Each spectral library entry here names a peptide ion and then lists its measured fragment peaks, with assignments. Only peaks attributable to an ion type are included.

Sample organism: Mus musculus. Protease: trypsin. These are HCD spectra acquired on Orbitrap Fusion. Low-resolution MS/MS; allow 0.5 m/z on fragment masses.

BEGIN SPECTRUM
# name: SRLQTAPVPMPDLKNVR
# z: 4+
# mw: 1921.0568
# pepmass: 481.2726
Product m/z	height	label
244.24	149	b2
315.35	222	y5(2+)
357.46	243	y9(3+)
377.80	86	b7(2+)
421.42	999	y7(2+)
485.21	193	b4
486.60	175	y8(2+)
535.39	862	y9(2+)
568.27	305	b5-H2O
586.28	369	b5
629.33	278	y5
630.31	104	y5 isotope
633.51	84	y11(2+)
657.35	368	b6
658.30	132	b6 isotope
744.32	60	y6
745.32	35	y6 isotope
841.41	836	y7
842.40	348	y7 isotope
972.41	48	y8
973.45	29	y8 isotope
1069.54	310	y9
1070.52	207	y9 isotope
END SPECTRUM
Chance of being right: 99%

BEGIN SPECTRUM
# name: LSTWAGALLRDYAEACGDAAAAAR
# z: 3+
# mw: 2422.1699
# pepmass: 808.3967
Product m/z	height	label
136.00	72	Y immonium
159.12	187	W immonium
175.13	79	y1
183.14	65	b2-H2O
201.11	95	b2
284.10	160	b3-H2O
317.22	41	y3
388.19	79	y4
459.15	98	y5
470.21	59	b4-H2O
530.24	201	y6
541.13	42	b5-H2O
559.13	45	b5
645.29	67	y7
674.48	46	b12(2+)
702.33	219	y8
703.31	48	y8 isotope
735.98	84	y22-H2O(3+) or y22-NH3(3+)
805.27	294	y9
812.43	130	y16(2+)
868.96	154	y17(2+)
876.34	170	y10
877.30	107	y10 isotope
904.61	122	y18(2+)
933.02	999	y19(2+)
968.56	917	y20(2+)
1005.40	115	y11
1061.63	383	y21(2+)
1076.46	58	y12
1112.26	184	y22(2+)
1155.57	196	y23(2+)
1418.61	42	b13
END SPECTRUM
Chance of being right: 99%